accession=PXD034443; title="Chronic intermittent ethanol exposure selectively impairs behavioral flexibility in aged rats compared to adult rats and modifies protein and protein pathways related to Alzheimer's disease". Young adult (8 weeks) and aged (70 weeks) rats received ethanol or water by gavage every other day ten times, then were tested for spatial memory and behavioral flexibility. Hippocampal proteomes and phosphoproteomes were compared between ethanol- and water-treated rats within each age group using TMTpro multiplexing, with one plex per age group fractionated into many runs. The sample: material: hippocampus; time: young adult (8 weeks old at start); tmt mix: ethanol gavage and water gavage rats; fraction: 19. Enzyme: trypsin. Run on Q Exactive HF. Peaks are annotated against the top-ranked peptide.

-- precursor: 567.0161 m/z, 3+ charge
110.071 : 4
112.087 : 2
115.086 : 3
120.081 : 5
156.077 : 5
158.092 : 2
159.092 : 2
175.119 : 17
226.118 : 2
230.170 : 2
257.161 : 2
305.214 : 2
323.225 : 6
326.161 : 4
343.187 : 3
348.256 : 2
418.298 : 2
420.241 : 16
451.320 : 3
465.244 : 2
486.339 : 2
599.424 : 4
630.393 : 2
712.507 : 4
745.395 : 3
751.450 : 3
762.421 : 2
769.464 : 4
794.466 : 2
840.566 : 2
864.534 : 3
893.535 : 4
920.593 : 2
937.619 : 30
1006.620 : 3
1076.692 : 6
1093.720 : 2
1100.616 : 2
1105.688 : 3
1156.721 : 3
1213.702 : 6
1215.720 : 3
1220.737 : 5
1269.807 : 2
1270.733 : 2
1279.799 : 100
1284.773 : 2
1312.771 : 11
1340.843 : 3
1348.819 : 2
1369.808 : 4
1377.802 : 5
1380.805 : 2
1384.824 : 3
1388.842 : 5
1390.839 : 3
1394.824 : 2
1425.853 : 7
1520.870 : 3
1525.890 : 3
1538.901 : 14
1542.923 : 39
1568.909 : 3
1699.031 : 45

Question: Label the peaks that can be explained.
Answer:
mz,ion
175.12,y_1 +R
486.34,y_4 +VLV
599.42,y_5 +L
712.51,y_6 +L
840.57,y_7 +Q
937.62,y_8 +P
1093.72,y_9 +R
1279.80,y_10 +W
420.24,b_1 +[TMTpro]-N[Deamidated]
762.42,b_3 +WR
1100.62,b_6 +PQL
1213.70,b_7 +L
1312.77,b_8 +V
1425.85,b_9 +L
158.09,y_1-NH3
257.16,y_2-NH3
920.59,y_8-NH3
1076.69,y_9-NH3
745.40,b_3-NH3
1284.77,a_8
1699.03,precursor
226.12,int(PQ)
343.19,int(WR)
112.09,R-NH3 immonium
159.09,W immonium
305.21,tag ion

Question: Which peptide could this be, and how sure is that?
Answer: [TMTpro]-N[Deamidated]WRPQLLVLVR
Reliability: very strong

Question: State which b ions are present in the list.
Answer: b1, b3, b6, b7, b8 and b9.

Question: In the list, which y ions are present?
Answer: y1, y4, y5, y6, y7, y8, y9 and y10.

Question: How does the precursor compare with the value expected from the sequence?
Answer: Calculated m/z 567.0161 implies an error of 0.0 ppm.

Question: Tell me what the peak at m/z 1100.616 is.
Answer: That's b_6 at m/z 1100.616, in other words the first 6 residues (NWRPQL), charge 1+.